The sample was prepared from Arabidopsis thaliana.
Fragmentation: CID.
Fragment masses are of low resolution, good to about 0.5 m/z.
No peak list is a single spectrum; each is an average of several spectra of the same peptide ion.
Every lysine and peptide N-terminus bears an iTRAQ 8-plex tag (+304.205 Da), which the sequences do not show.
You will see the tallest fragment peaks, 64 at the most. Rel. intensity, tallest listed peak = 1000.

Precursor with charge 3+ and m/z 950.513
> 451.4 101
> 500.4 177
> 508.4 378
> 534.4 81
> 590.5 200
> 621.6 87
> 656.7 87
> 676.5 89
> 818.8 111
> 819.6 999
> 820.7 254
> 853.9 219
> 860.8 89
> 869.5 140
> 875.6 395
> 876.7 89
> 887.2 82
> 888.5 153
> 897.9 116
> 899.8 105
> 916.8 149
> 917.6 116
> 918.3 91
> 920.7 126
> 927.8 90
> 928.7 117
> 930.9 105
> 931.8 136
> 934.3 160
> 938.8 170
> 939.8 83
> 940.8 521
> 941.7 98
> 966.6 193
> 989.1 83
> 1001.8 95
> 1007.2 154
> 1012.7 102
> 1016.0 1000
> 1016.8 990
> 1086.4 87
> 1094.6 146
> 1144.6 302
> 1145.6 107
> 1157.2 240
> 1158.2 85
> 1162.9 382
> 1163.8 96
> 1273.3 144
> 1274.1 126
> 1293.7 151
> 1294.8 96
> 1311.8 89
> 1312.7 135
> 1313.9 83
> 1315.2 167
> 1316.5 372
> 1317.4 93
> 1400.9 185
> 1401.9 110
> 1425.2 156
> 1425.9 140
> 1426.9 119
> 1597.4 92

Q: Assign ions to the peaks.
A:
451.4  y1 +K
508.4  y2 +G
819.6  y5 +PTL
966.6  y6 +F
1094.6  y7 +Q
534.4  b3 +DGG
676.5  b5 +AA
875.6  b7 +AQ
1144.6  b10 +APT
1312.7  b12 +PA
1425.9  b13 +I
1016.0  b19²⁺
869.5  b17-H2O²⁺
1007.2  b19-H2O²⁺
1162.9  b22-H2O²⁺
820.7  y5 13C
876.7  b7 13C
1145.6  b10 13C
1313.9  b12 13C
1426.9  b13 13C

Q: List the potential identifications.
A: DGGAAAQAPTPAIGDSAQFPTLGK [0.99]

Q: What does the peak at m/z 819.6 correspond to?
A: m/z 819.6 is labelled y5, which refers to the last 5 residues (PTLGK), charge 1+.

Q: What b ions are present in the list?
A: b3, b5, b7, b10, b12, b13 and b19.